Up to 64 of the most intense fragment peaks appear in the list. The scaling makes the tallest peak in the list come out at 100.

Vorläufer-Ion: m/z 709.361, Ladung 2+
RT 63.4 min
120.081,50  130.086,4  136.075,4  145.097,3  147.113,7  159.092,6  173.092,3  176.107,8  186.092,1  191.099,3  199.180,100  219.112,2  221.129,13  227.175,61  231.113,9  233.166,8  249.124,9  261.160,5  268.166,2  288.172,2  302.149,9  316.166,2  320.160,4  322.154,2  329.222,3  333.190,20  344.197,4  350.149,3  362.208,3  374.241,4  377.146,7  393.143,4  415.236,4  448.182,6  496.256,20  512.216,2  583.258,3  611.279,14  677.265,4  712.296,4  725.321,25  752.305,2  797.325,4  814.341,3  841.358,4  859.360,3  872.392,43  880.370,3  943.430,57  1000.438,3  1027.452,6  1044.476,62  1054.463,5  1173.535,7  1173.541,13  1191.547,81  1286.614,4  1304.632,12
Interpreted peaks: 147.11 -> y1 +K; 333.19 -> y2 +W; 496.26 -> y3 +Y; 611.28 -> y4 +D; 725.32 -> y5 +N; 872.39 -> y6 +F; 943.43 -> y7 +A; 1044.48 -> y8 +T; 1191.55 -> y9 +F; 1304.63 -> y10 +L; 227.18 -> b2 +IL; 374.24 -> b3 +F; 130.09 -> y1-NH3; 316.17 -> y2-NH3; 1027.45 -> y8-NH3; 1173.54 -> y9-H2O; 1286.61 -> y10-H2O; 199.18 -> a2; 145.10 -> internal-TA-CO; 173.09 -> internal-TA; 219.11 -> internal-AF; 221.13 -> internal-FT-CO; 231.11 -> internal-FT-H2O; 233.17 -> internal-LF-CO; 249.12 -> internal-FT; 261.16 -> internal-LF; 302.15 -> internal-FTA-H2O; 320.16 -> internal-FTA; 322.15 -> internal-YW-CO; 344.20 -> internal-LFT-H2O; 350.15 -> internal-YW; 362.21 -> internal-LFT; 377.15 -> internal-FND; 393.14 -> internal-NDY; 448.18 -> internal-AFND; 120.08 -> imm. F; 136.08 -> imm. Y; 159.09 -> imm. W
Assignment: ILFTAFNDYWK
ID confidence: confident, 99%
Alternatives: nothing close
PTMs: none
Molecular formula: C71H96N14O17
Calculated mass: 1416.7078 Da
Bond coverage: 10 of 10
Precursor neutral mass: 1416.707 Da
Peptide ends: one end was not made by the enzyme
Stretches of unproven order: none

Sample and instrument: enzyme=trypsin.